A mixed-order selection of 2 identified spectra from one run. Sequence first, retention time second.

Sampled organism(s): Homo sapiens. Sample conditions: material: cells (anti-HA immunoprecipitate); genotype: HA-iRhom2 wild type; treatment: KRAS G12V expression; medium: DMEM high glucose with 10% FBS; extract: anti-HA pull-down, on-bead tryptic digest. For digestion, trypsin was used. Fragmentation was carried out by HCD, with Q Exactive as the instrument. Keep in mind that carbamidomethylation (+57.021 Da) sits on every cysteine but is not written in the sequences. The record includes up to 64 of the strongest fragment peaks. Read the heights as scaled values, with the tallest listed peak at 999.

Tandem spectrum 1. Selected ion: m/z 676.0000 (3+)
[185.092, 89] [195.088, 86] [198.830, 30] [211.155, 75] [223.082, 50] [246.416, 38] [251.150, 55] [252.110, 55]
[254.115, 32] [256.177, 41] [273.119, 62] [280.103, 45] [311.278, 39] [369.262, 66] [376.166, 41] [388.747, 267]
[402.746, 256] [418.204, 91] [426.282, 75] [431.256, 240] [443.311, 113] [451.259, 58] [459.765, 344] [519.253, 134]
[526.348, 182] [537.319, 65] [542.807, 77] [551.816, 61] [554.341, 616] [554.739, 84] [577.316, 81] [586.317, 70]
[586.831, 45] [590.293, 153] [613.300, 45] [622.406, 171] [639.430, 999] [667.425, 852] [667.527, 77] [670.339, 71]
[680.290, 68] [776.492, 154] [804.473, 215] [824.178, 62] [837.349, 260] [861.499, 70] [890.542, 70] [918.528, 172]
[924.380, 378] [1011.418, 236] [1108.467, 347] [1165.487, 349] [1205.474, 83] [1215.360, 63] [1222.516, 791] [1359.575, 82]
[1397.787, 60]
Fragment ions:
418.204,y4
519.253,y5 +T
590.293,y6 +A
837.349,y8 +CS
924.380,y9 +S
1011.418,y10 +S
1108.467,y11 +P
554.739,y11^2+
1165.487,y12 +G
1222.516,y13 +G
1359.575,y14 +H
680.290,y14^2+
256.177,b2 +RV
369.262,b3 +L
426.282,b4 +G
554.341,b5 +Q
667.425,b6 +L
804.473,b7 +H
402.746,b7^2+
861.499,b8 +G
431.256,b8^2+
918.528,b9 +G
459.765,b9^2+
551.816,b11^2+ +PS
273.119,y2-NH3
1205.474,y13-NH3
537.319,b5-NH3
451.259,b9-NH3^2+
542.807,b11-H2O^2+
586.317,b12-H2O^2+
526.348,a5
639.430,a6
776.492,a7
185.092,internal PS
195.088,internal HG
251.150,internal LH
252.110,internal HGG
Rank 1: RVLGQLHGGPSSCSATGADR, near certain, 99%
RT (min): 20.0

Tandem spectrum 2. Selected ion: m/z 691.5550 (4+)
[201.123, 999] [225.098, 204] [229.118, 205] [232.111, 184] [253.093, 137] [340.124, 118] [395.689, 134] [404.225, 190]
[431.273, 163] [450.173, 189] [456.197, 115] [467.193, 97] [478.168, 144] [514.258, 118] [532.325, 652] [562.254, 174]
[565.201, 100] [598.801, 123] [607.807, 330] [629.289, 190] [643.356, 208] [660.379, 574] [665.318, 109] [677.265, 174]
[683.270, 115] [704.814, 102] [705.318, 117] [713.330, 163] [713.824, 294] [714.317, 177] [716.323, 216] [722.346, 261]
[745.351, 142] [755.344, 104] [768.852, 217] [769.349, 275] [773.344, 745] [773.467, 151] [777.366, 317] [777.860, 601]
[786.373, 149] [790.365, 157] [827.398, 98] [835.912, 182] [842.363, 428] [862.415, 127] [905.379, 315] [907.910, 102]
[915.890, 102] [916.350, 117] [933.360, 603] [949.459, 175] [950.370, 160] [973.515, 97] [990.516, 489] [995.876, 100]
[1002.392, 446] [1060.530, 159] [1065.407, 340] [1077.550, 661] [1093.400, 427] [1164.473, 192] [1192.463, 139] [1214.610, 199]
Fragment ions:
431.273,y3 +QRK
532.325,y4 +T
660.379,y5 +Q
773.467,y6 +I
990.516,y8 +GC
1077.550,y9 +S
1214.610,y10 +H
607.807,y10^2+
665.318,y11^2+ +D
722.346,y12^2+ +N
786.373,y13^2+ +Q
835.912,y14^2+ +V
229.118,b2 +DL
514.258,b4 +ER
629.289,b5 +D
716.323,b6 +S
773.344,b7 +G
467.193,b8^2+ +C
1093.400,b9 +C
1192.463,b10 +V
995.876,b17^2+
643.356,y5-NH3
1060.530,y9-NH3
598.801,y10-H2O^2+
713.330,y12-H2O^2+
713.824,y12-NH3^2+
777.366,y13-H2O^2+
777.860,y13-NH3^2+
827.398,y14-NH3^2+
916.350,b8-NH3
201.123,a2
745.351,a7
1065.407,a9
1164.473,a10
225.098,internal HS
253.093,internal DH
340.124,internal DHS
Rank 1: DLERDSGCCVQNDHSGCIQTQRK, near certain, 99%
RT (min): 19.2